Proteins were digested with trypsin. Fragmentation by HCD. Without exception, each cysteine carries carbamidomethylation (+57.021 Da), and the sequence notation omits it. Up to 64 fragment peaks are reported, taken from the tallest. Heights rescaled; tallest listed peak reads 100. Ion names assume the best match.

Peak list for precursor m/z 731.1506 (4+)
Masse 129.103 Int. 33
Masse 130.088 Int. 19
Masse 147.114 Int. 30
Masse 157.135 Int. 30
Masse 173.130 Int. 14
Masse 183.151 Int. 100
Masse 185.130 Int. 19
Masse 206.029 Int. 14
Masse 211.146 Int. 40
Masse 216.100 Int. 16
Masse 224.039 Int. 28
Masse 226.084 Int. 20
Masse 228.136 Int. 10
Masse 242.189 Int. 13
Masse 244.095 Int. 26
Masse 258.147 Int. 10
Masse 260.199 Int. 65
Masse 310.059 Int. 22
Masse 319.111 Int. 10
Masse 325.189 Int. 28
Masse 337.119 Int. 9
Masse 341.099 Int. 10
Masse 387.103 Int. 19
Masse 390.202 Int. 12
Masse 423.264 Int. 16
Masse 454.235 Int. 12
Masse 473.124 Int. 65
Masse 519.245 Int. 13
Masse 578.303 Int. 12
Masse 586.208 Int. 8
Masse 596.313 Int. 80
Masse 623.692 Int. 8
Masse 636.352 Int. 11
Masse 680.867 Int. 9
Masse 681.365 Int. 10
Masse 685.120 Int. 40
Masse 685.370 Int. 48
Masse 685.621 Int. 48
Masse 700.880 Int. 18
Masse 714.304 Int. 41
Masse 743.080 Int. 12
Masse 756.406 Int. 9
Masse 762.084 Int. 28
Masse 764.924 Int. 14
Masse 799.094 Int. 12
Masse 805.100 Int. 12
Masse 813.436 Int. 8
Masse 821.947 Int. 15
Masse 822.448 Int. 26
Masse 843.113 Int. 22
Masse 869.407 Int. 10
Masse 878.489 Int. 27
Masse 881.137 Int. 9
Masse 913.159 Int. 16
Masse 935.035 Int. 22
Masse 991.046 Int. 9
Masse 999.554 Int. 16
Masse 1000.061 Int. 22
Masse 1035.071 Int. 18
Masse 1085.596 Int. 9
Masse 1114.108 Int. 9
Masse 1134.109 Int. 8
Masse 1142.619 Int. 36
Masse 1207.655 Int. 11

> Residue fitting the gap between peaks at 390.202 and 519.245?
Spacing 129.043 -> glutamate (E), residue mass 129.043.

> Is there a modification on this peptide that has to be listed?
Negative.

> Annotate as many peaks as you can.
- y24⁴⁺ 13C2, 685.62
- y24⁴⁺ 13C, 685.37
- y24⁴⁺, 685.12
- y20²⁺, 1142.62
- y1-H2O, 129.10
- y1, 147.11
- a2, 157.14
- y20³⁺, 762.08
- PLN internal, 325.19
- y14²⁺, 878.49
- EGG internal, 244.10
- y13²⁺ 13C, 822.45
- y22³⁺, 843.11
- y16²⁺ 13C, 1000.06
- y15²⁺, 935.04
- EGG-H2O internal, 226.08
- b2, 185.13
- y1-NH3, 130.09
- y17²⁺, 1035.07
- y11²⁺, 700.88
- y24³⁺, 913.16
- GGT internal, 216.10
- y16²⁺, 999.55
- y13²⁺, 821.95
- y12²⁺, 764.92
- y4, 519.25
- PLNE internal, 454.24
- y21³⁺, 805.10
- y3, 390.20
- y19³⁺, 743.08
- y10²⁺, 636.35
- y2-H2O, 258.15
- y19²⁺, 1114.11
- y16-NH3²⁺, 991.05
- y12-NH3²⁺, 756.41
- y18²⁺, 1085.60
- y20-NH3²⁺, 1134.11
- y15³⁺, 623.69
- y13-NH3²⁺, 813.44

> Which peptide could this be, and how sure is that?
LAPLNEGGTAELLNKEILRLQEENEK
Confidence in the match: 0.99
Also possible: n/a